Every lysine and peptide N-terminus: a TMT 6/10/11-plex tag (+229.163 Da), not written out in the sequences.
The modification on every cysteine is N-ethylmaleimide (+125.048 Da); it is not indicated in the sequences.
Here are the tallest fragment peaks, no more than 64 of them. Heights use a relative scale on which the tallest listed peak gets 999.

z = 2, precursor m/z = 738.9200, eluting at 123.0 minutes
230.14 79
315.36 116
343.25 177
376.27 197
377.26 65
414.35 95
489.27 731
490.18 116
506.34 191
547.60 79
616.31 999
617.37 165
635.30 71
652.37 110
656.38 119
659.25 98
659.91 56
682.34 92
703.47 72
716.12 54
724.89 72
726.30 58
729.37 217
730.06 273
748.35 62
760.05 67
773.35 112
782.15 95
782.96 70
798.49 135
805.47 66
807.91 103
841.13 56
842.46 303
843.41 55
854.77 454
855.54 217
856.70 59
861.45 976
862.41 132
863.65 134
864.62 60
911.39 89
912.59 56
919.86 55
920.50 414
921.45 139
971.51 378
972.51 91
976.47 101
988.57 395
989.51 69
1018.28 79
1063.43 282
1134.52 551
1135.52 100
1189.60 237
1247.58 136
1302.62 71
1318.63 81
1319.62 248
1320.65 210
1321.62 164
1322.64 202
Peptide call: LEGAEIEAFLR, high
Bonds covered: 6 of 10
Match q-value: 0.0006
Source protein: 1-phosphatidylinositol 4,5-bisphosphate phosphodiesterase delta-3 (Plcd3, Q8K2J0)
Interpreted peaks:
y4+: 506.34
y5+: 635.30
y6+: 748.35
y10+: 1134.52
b1+: 343.25
b5+: 729.37
b6+: 842.46
b7+: 971.51
b9+: 1189.60
b10+: 1302.62
y4-NH3+: 489.27
a1+: 315.36
parent-H2O++: 730.06
y4-NH3+ iso1: 490.18
b6+ iso1: 843.41
b7+ iso1: 972.51
y10+ iso1: 1135.52

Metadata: Taxon: Mus musculus. The sample was digested using trypsin. Recorded with CID fragmentation (instrument: LTQ Orbitrap Velos). Expect fragment mass errors of up to 0.5 m/z.